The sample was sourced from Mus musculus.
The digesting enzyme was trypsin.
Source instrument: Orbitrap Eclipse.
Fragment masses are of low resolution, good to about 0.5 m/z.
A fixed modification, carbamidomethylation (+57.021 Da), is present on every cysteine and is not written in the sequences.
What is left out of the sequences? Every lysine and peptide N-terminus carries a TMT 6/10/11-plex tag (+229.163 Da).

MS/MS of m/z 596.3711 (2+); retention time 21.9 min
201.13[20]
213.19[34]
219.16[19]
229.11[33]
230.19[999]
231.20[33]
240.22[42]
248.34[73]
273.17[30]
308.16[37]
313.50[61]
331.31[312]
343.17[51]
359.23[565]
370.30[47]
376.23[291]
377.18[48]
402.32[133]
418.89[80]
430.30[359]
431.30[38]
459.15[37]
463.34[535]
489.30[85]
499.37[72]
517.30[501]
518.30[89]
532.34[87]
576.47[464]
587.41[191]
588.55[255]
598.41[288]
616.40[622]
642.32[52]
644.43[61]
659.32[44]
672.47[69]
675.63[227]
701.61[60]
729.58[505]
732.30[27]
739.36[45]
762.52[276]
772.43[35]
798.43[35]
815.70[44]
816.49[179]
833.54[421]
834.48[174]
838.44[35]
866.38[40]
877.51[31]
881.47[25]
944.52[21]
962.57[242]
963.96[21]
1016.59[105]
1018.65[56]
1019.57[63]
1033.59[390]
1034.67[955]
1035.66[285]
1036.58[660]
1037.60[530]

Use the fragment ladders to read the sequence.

Charge 2+ and m/z 596.3711 put the neutral mass of the precursor at 1190.728 Da.

From the C-terminus, the y series, with water plus one proton (19.018) as its origin:
y1 376.23: +357.21 = K(+229.16)
y2 463.34: +87.11 = S
y3 576.47: +113.13 = L/I
y4 675.63: +99.16 = V
y5 762.52: +86.89 = S
y6 833.54: +71.02 = A
What is left from the last y ion to MH+: 358.19 = E with the terminal +229.16

Reading the b ions from the N-terminus, with a proton (1.007) as the start:
b1 359.23: +358.22 = E with the terminal +229.16
b2 430.30: +71.07 = A
b3 517.30: +87.00 = S
b4 616.40: +99.10 = V
b5 729.58: +113.18 = L/I
b6 816.49: +86.91 = S
Between the last b ion and the whole peptide (MH+ - H2O): 357.23 = K(+229.16)

EASVISK, calculated mass 1190.728 Da, is the peptide that was matched. The steps do not tell L from I, so the letters chosen there are not shown by the ladders.

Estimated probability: 0.99
Annotated peaks: 331.31 -> a1+, 359.23 -> b1+, 376.23 -> y1+, 377.18 -> y1+ M+1, 402.32 -> a2+, 430.30 -> b2+, 431.30 -> b2+ M+1, 463.34 -> y2+, 489.30 -> a3+, 499.37 -> b3-H2O+, 517.30 -> b3+, 518.30 -> b3+ M+1, 576.47 -> y3+, 587.41 -> parent-H2O++, 598.41 -> b4-H2O+, 616.40 -> b4+, 675.63 -> y4+, 729.58 -> b5+, 762.52 -> y5+, 798.43 -> b6-H2O+, 816.49 -> b6+, 833.54 -> y6+, 834.48 -> y6+ M+1